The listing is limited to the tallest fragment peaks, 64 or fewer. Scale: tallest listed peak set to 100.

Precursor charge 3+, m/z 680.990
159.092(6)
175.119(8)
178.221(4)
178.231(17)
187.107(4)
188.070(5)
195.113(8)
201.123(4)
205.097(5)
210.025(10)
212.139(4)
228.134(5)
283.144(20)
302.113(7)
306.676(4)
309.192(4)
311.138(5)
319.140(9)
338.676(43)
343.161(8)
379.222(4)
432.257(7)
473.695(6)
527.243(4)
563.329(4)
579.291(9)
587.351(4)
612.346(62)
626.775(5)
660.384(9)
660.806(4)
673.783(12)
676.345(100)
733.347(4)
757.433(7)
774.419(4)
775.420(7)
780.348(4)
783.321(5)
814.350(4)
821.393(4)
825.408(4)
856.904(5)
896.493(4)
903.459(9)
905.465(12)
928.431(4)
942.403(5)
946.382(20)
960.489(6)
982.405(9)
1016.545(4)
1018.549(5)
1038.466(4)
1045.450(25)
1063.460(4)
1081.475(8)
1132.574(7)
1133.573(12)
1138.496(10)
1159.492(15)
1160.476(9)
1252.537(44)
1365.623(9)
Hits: {"FYQGFHDSVGNIPM[Oxidation]SVAR": "very high"}
Mods: oxidation on M14 | Molecular formula: C91H133N25O27S | Calculated monoisotopic mass: 2039.9523 Da | Backbone bonds with an ion: 10 of 17 | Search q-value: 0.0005 | Neutral mass: 2039.948 Da | Order taken from the database: F1-Y2, Q3-H6, D7-S8, S15-A17
Assignments: [(175.119, "y1"), (187.107, "internal SV"), (205.097, "internal GF"), (228.134, "internal NI"), (283.144, "a2"), (306.676, "y6-CH4SO^2"), (311.138, "b2"), (338.676, "y6^2"), (432.257, "y4"), (579.291, "y5"), (612.346, "y6-CH4SO"), (626.775, "b11^2"), (676.345, "y6"), (780.348, "b6"), (856.904, "y16-H2O^2"), (896.493, "y9-CH4SO"), (960.489, "y9"), (982.405, "b8"), (1063.460, "b9-H2O"), (1081.475, "b9"), (1138.496, "b10"), (1252.537, "b11"), (1365.623, "b12")]

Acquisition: This sample is of Magallana hongkongensis origin. Recorded for this sample: material: larval shell; time: larva. Digestion enzyme: trypsin. Fragment spectra were generated by HCD and measured on Orbitrap Fusion Lumos.